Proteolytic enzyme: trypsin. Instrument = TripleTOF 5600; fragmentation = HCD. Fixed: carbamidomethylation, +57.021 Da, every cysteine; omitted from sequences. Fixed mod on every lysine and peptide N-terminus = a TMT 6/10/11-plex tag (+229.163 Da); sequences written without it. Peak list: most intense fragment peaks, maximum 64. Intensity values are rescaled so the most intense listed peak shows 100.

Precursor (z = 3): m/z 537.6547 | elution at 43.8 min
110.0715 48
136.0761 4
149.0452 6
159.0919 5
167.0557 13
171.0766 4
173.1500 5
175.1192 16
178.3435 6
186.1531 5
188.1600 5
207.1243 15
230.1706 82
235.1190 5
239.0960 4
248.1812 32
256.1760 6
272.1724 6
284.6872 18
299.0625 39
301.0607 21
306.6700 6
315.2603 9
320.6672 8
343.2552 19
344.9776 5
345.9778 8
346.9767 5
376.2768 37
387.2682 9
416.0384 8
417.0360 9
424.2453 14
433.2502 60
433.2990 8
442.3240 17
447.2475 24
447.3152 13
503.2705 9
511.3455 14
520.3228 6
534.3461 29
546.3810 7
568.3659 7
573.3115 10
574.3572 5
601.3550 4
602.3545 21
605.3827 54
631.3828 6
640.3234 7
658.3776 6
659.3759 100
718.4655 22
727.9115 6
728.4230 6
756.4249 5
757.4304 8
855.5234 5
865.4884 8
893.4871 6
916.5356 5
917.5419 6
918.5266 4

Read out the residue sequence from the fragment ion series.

Precursor: m/z 537.6547; charge: 3+; neutral mass: 1609.942 Da.

Starting from water plus a proton (19.018), the y series reads from the C-terminus:
y1 376.2768: +357.2590 = K(+229.16)
y2 447.3152: +71.0384 = A
y3 534.3461: +87.0309 = S
y4 605.3827: +71.0366 = A
y5 718.4655: +113.0828 = L/I
y6 855.5234: +137.0579 = H
Last y -> MH+ (whole peptide): 755.43 = an unresolved gap

Here is the b series, read from the N-terminus and starting from a proton (1.007):
b1 343.2552: +342.2479 = L/I with the terminal +229.16
b2 442.3240: +99.0688 = V
b3 602.3545: +160.0305 = C(+57.02)
b4 659.3759: +57.0214 = G
b5 756.4249: +97.0490 = P
b6 893.4871: +137.0622 = H

The spectrum matches LVCGPHIASAK, whose calculated mass is 1609.938 Da. The masses do not tell L from I, so that choice is not read from the ladders.

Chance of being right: 99%
Peak labels: 110.07 H immonium; 207.12 int(PH-28); 230.17 intact tag; 235.12 int(PH); 315.26 a1; 343.26 b1; 376.28 y1; 442.32 b2; 447.25 b6^2+; 447.32 y2; 534.35 y3; 574.36 a3; 602.35 b3; 605.38 y4; 631.38 a4; 659.38 b4; 718.47 y5; 756.42 b5; 855.52 y6; 865.49 a6; 893.49 b6